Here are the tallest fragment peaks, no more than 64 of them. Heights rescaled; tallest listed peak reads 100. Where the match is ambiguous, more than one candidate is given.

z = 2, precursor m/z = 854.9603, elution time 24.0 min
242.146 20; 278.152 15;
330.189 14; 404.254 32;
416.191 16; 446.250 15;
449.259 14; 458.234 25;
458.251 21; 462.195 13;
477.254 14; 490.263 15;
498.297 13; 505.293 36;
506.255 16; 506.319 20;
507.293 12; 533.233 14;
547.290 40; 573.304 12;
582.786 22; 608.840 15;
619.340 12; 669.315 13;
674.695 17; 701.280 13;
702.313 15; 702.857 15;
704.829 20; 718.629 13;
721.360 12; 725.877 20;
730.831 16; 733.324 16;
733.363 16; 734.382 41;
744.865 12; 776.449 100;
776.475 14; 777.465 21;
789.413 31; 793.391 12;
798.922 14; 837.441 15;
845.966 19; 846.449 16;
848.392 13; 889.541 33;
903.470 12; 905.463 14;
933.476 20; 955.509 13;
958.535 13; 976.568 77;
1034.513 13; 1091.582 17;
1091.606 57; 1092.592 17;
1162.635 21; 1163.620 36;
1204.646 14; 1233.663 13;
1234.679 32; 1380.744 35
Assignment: LQSFAADSIGTITGSLK [high, 99%]
Formula: C75H125N19O26 | Calculated mass: 1707.9043 Da | Intensity explained: 49% | Cleavages seen: 10 of 16 | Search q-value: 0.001 | Protein match: Cell wall protein ECM33 (BOH78_2174, A0A099P168) | Taxon: Pichia kudriavzevii | Cleavage: one end was not made by the enzyme | Order not fixed by the main ion series: L1-Q2, G10-I12, G14-K17
Interpreted peaks: 776.449 y8 | 976.568 y10 | 1091.606 y11 | 734.382 y15(2+) | 547.290 b5 | 505.293 y5 | 1380.744 y14 | 889.541 y9 | 404.254 y4 | 789.413 y16-18(2+) | 458.234 b4-18 | 1162.635 y12 | 242.146 b2 | 725.877 y15-17(2+) | 933.476 b9 | 845.966 prec-18(2+) | 733.363 b7 | 846.449 prec-17(2+) | 1233.663 y13 | 573.304 y12-17(2+)

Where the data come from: Species in the dataset: Pichia kudriavzevii and Pichia kluyveri. Sample conditions: material: cells from culture; treatment: mono-culture. Digestion: trypsin. Acquired on timsTOF Pro.